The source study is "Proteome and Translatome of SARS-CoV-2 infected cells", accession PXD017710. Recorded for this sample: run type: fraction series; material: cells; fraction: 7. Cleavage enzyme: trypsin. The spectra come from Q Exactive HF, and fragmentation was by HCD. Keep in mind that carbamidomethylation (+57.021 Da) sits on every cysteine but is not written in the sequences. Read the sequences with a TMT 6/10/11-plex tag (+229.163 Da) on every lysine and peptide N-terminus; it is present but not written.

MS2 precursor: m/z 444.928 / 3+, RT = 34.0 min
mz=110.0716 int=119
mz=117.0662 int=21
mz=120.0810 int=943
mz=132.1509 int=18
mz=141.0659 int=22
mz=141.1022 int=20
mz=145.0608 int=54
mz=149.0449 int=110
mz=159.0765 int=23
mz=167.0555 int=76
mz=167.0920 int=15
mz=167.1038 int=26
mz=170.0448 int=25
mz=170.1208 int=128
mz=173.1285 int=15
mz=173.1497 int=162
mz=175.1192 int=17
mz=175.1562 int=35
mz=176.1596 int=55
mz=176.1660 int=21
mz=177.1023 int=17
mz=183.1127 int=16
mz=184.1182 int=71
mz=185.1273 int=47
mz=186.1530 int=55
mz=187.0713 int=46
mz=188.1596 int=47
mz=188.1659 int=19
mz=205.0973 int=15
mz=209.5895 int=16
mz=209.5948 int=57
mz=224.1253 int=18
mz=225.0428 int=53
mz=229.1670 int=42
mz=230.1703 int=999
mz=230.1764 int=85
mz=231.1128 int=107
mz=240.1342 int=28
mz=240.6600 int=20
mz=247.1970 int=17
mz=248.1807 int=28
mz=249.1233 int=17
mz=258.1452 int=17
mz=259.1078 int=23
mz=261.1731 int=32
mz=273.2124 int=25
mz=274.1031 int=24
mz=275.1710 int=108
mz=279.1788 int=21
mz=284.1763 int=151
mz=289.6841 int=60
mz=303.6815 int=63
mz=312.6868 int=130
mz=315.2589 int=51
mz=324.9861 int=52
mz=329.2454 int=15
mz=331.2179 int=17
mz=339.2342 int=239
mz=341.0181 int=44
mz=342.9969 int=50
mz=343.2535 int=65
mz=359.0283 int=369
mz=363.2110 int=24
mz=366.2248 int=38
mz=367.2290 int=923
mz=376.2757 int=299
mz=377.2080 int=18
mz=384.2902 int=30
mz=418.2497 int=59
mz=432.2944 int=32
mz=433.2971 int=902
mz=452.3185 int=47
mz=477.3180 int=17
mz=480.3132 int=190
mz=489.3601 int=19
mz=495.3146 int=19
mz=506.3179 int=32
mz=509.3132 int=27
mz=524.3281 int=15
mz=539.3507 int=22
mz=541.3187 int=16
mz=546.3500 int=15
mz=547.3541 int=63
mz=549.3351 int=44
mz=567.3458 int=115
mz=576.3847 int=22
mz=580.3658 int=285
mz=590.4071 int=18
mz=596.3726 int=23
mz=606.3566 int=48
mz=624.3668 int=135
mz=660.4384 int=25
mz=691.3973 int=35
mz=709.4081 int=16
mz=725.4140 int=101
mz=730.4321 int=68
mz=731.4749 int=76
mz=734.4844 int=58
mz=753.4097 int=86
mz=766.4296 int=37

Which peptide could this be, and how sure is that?
HLSGEFGK (confidence 0.99)

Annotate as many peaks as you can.
110.0716	Imm-H
117.0662	internal-SG-CO
120.0810	Imm-F
145.0608	internal-SG
159.0765	internal-GE-CO
177.1023	internal-FG-CO
184.1182	b_1++
187.0713	internal-GE
205.0973	internal-FG
230.1703	tag ion
240.1342	internal-LSG-H2O
240.6600	b_2++
258.1452	internal-LSG
274.1031	internal-SGE
275.1710	b_3-H2O++
284.1763	b_3++
303.6815	b_4-H2O++
312.6868	b_4++
339.2342	a_1
367.2290	b_1
376.2757	y_1
377.2080	b_5++
433.2971	y_2
452.3185	a_2
480.3132	b_2
539.3507	a_3
549.3351	b_3-H2O
567.3458	b_3
580.3658	y_3
596.3726	a_4
606.3566	b_4-H2O
624.3668	b_4
691.3973	y_4-H2O
709.4081	y_4
725.4140	a_5
753.4097	b_5
766.4296	y_5

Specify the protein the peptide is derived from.
Uracil-DNA glycosylase (UNG, P13051), residues 101 to 108.

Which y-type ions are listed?
y1, y2, y3, y4 and y5.